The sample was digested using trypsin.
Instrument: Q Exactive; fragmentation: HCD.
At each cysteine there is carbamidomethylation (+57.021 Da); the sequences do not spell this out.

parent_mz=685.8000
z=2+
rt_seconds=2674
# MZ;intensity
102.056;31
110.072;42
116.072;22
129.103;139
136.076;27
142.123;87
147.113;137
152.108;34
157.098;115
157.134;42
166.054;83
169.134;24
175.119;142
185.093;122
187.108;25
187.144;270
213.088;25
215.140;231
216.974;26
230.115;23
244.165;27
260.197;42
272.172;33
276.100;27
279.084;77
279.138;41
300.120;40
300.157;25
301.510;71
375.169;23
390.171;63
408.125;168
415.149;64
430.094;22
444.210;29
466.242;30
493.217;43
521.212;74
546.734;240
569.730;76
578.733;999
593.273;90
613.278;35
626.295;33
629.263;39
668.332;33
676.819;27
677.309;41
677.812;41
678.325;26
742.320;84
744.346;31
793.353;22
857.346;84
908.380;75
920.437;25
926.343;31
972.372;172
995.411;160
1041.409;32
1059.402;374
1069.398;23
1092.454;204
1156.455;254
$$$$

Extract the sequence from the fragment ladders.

The precursor ion at m/z 685.8000 carries charge 2+, so its neutral mass is 1369.585 Da.

Reading the y ions from the C-terminus, with water plus a proton (19.018) as the start:
y1 175.119: +156.101 = R
y3 466.242: +291.123 = possibly Q + Y (order not shown)
y4 613.278: +147.036 = M(+15.99)
y5 742.320: +129.042 = E
y6 857.346: +115.026 = D
y7 972.372: +115.026 = D
y8 1059.402: +87.030 = S
y9 1156.455: +97.053 = P
MH+ exceeds the last y ion by 214.14, corresponding to possibly L/I + T (order not shown)

Partial sequence: {214.14}PSDDEM(ox){291.123}R.

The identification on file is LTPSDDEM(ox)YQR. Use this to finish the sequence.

Gap 214.14 -> LT (214.132)
Gap 291.123 -> YQ (291.122)
The whole peptide comes to 1369.582 Da, against 1369.585 measured.

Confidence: 0.99
Peak annotations: {"Imm-E": 102.056, "Imm-Y": 136.076, "internal-PS-CO": 157.098, "y1": 175.119, "internal-PS": 185.093, "a2": 187.144, "b2": 215.140, "internal-PSD": 300.120, "internal-PSDD": 415.149, "y3": 466.242, "y9-CH4SO++": 546.734, "y9-H2O++": 569.730, "y9++": 578.733, "y4": 613.278, "y10++": 629.263, "y5-CH4SO": 678.325, "y5": 742.320, "y6-CH4SO": 793.353, "y6": 857.346, "y7-CH4SO": 908.380, "y7": 972.372, "y8-CH4SO": 995.411, "y8-H2O": 1041.409, "y8": 1059.402, "y9-CH4SO": 1092.454, "y9": 1156.455}